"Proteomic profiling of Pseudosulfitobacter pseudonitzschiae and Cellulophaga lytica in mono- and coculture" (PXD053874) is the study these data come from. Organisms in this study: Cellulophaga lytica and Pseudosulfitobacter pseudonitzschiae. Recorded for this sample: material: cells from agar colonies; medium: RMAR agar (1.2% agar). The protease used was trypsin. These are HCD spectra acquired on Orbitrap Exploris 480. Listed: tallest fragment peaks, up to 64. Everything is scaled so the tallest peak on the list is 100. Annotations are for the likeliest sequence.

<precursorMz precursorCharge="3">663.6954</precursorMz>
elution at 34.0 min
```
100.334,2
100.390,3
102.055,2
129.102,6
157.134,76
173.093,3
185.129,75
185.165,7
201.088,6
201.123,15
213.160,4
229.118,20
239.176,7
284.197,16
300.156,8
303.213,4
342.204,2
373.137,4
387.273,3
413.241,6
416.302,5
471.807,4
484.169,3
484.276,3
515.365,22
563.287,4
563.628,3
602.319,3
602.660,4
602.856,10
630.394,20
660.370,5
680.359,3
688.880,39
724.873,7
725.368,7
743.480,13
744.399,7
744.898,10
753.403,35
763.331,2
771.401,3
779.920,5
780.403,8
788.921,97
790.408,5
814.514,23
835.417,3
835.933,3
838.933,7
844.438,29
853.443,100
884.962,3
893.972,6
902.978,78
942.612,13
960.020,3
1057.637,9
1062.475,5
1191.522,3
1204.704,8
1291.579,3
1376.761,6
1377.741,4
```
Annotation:
853.44,y15^2+
788.92,y14^2+
902.98,y16^2+
157.13,a2
185.13,b2
688.88,y12^2+
753.40,y13^2+
844.44,y15-H2O^2+
814.51,y7
515.37,y4
229.12,int. VE
630.39,y5
284.20,b3
201.12,int. VE-CO
942.61,y8
743.48,y6
602.86,y10^2+
744.90,y13-H2O^2+ 13C
1057.64,y9
780.40,y14-NH3^2+
300.16,int. VEA
1204.70,y10
744.40,y13-H2O^2+
185.17,int. LV-CO
413.24,b4
201.09,int. EA
129.10,y1-H2O
1376.76,y12
893.97,y16-H2O^2+
779.92,y14-H2O^2+
416.30,y3
660.37,y11^2+
213.16,int. LV
373.14,int. AEGD
471.81,y8^2+
303.21,y2
173.09,int. EA-CO
602.32,y16^3+
835.42,b16-NH3^2+
484.28,b5
102.06,immonium E
342.20,int. LVE
Sequence: ALVEAEGDFDKAIDVLRK (99%)
Error: +3.3 ppm | Bond coverage: 15 of 17 | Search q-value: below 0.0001 | Protein: Elongation factor Ts (tsf, F0RC27) | Organism: Cellulophaga lytica | Observed mass: 1988.064 Da | Order not shown by the fragments: A1-L2, R17-K18